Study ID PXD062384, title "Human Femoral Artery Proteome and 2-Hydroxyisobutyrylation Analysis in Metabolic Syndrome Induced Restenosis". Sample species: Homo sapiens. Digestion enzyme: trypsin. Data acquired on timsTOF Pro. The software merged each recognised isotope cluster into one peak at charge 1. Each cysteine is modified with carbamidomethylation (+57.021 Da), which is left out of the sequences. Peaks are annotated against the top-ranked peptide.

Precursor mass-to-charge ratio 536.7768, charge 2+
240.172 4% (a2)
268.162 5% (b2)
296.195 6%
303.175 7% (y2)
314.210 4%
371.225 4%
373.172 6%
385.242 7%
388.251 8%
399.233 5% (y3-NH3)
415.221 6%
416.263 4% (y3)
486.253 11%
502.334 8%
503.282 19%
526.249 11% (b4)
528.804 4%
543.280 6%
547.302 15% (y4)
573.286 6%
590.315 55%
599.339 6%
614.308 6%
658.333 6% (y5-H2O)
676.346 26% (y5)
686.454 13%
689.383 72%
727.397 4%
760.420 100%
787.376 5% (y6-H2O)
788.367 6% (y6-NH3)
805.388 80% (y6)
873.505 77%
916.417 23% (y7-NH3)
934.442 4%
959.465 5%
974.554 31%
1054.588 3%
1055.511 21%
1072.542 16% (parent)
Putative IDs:
1) [+26.0157]-LQEEMLQR, 0.90
Mods: an acetaldehyde adduct on the N-terminus | Mass error: +0.7 ppm | Explained intensity: 30% | Bond coverage: 5 of 7 | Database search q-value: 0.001